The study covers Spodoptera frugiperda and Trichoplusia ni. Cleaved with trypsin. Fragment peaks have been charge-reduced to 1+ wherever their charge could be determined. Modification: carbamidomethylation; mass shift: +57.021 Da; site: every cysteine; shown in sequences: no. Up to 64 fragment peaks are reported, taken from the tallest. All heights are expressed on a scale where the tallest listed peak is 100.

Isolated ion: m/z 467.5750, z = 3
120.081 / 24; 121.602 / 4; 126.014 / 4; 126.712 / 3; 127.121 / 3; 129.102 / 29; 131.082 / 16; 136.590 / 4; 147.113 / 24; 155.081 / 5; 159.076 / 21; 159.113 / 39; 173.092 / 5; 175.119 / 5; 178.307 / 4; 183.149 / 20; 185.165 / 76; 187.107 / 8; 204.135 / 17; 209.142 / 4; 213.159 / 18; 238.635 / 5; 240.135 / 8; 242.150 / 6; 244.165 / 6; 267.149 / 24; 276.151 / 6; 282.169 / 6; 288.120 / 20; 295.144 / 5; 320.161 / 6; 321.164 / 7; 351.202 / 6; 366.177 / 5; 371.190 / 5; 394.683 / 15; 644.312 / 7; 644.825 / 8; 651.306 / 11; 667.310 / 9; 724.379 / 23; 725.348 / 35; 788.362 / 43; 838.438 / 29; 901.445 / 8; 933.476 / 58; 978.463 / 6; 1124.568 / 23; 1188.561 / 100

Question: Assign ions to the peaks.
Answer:
  129.102 y1-H2O+
  147.113 y1+
  185.165 a2+
  213.159 b2+
  276.151 y2+
  288.120 internal SAE
  366.177 internal HEV
  394.683 y6++
  644.312 y11++
  651.306 y5+
  788.362 y6+
  901.445 y7+
  1188.561 y10+

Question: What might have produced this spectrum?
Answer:
  LVSAELHEVM[Oxidation]EK (prob. 0.99)